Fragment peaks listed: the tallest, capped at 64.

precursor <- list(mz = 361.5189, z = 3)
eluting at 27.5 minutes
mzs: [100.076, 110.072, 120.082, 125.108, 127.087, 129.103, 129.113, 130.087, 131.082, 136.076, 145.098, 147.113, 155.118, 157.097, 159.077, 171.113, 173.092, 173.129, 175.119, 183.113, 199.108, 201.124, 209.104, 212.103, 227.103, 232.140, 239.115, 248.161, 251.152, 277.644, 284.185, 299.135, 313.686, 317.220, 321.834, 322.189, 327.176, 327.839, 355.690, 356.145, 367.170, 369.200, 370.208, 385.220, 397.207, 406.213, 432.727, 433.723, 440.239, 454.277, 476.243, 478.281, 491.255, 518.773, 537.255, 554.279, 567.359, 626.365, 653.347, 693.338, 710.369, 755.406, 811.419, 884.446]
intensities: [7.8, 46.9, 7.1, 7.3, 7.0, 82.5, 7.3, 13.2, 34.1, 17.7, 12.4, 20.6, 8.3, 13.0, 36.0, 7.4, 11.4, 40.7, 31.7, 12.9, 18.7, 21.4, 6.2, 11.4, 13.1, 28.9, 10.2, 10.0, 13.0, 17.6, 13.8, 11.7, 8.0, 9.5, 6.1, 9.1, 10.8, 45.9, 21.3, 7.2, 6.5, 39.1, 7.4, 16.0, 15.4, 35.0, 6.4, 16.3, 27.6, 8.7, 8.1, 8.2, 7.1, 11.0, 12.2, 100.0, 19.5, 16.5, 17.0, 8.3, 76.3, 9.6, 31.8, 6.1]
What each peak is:
- 110.072: immonium H
- 129.103: y1-H2O
- 130.087: y1-NH3
- 147.113: y1
- 171.113: a2
- 199.108: b2
- 248.161: y2
- 313.686: y6 2+
- 327.839: y9 3+
- 369.200: y7-H2O 2+
- 385.220: y3
- 433.723: y8-H2O 2+
- 491.255: y9 2+
- 626.365: y6
- 755.406: y7
- 884.446: y8
Candidate: TPEEGALHTK [99%]
Mods: none
Elemental formula: C46H75N13O17
Calculated mass: 1081.5404 Da
Error: -5.1 ppm
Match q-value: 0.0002
Observed mass: 1081.535 Da
Order taken from the database: G5-L7
Looks chimeric with: GVLHAVK (2+, m/z 362.23): b2 157.097, y3 317.220, y4 454.277, b5 478.281, y5 567.359

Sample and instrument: enzyme=trypsin. The fragmentation method was HCD.